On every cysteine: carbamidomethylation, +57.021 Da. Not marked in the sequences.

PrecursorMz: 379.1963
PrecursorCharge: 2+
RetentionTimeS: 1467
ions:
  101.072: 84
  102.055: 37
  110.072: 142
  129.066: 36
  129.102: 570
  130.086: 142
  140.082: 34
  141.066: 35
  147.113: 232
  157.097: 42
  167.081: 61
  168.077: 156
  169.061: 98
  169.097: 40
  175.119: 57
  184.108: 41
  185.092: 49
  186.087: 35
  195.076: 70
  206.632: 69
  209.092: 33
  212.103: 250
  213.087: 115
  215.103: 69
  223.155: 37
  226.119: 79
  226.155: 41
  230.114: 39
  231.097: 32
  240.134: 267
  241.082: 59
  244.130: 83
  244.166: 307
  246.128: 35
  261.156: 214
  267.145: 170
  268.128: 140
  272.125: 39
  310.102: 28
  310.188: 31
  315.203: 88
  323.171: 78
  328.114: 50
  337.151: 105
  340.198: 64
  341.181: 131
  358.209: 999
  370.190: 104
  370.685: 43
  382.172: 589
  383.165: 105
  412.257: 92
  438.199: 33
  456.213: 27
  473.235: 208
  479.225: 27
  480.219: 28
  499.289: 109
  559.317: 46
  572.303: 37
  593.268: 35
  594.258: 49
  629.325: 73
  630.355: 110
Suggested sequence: QGVDPNK
Estimated confidence: confident
Monoisotopic mass: 756.3766 Da | Mass error: +1.9 ppm | Bonds covered: 6 of 6 | Precursor neutral mass: 756.378 Da | Order taken from the database: none
Marked peaks: 147.11 y1, 261.16 y2, 358.21 y3, 473.24 y4, 572.30 y5, 629.33 y6, 186.09 b2, 129.10 y1-H2O, 130.09 y1-NH3, 244.13 y2-NH3, 340.20 y3-H2O, 341.18 y3-NH3, 456.21 y4-NH3, 168.08 b2-H2O, 169.06 b2-NH3, 267.15 b3-H2O, 268.13 b3-NH3, 382.17 b4-H2O, 479.23 b5-H2O, 593.27 b6-H2O, 594.26 b6-NH3, 101.07 a1, 370.19 prec-H2O++, 370.69 prec-NH3++, 157.10 GV internal, 184.11 PN-CO internal, 185.09 DP-CO internal, 212.10 PN internal, 213.09 DP internal, 215.10 VD internal, 272.13 GVD internal

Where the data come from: The proteins underwent trypsin digestion. Acquired on Q Exactive with HCD.